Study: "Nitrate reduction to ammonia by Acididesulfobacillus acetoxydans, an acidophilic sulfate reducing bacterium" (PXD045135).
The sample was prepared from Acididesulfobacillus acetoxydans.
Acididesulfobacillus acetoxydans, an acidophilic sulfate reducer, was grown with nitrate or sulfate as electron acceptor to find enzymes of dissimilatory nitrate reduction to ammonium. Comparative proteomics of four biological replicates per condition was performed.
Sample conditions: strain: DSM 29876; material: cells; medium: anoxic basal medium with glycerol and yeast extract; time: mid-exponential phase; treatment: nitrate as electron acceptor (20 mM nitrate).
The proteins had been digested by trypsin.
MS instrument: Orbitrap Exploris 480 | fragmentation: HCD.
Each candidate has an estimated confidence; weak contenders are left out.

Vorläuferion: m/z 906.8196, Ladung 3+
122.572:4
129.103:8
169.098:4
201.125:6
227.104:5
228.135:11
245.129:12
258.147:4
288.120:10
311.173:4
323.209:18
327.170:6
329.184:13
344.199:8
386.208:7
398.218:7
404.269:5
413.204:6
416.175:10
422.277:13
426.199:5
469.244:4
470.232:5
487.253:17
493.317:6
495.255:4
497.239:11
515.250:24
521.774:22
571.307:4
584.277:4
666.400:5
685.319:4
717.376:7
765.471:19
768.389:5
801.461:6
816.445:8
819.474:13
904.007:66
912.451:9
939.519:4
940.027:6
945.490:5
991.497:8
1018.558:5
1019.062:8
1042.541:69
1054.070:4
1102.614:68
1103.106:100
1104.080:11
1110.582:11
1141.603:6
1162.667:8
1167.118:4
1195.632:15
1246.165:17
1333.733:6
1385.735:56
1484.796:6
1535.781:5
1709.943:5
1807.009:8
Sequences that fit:
1. AGVTGEPASAAPPKVPFVPEVNTVMPR, high, 99%
Theoretical neutral mass: 2717.4211 Da; Protein's organism: Acididesulfobacillus acetoxydans; Precursor neutral mass: 2717.437 Da; Order taken from the database: A1-V3, S9-A10, P13-K14, P16-F17, N22-R27
Identified fragments: y6 at 717.376 | y7 at 816.445 | y8 at 945.490 | y9 at 1042.541 | y9++ at 521.774 | y10 at 1141.603 | y10++ at 571.307 | y12 at 1385.735 | y13 at 1484.796 | y15 at 1709.943 | y16 at 1807.009 | y16++ at 904.007 | y17++ at 939.519 | y19++ at 1018.558 | y20++ at 1054.070 | y21++ at 1102.614 | y22++ at 1167.118 | y23++ at 1195.632 | y24++ at 1246.165 | b3 at 228.135 | b4 at 329.184 | b5 at 386.208 | b6 at 515.250 | b11 at 912.451 | b15 at 1333.733 | b4-H2O at 311.173 | b6-H2O at 497.239 | b12-H2O at 991.497 | a6 at 487.253 | PA internal at 169.098 | VT internal at 201.125 | EP internal at 227.104 | PF internal at 245.129 | GVT internal at 258.147 | TGE internal at 288.120 | PPK internal at 323.209 | PASA internal at 327.170 | VPF internal at 344.199 | PPKV internal at 422.277 | PPKVPF internal at 666.400 | y17++ isotope at 940.027 | y19++ isotope at 1019.062 | y21++ isotope at 1103.106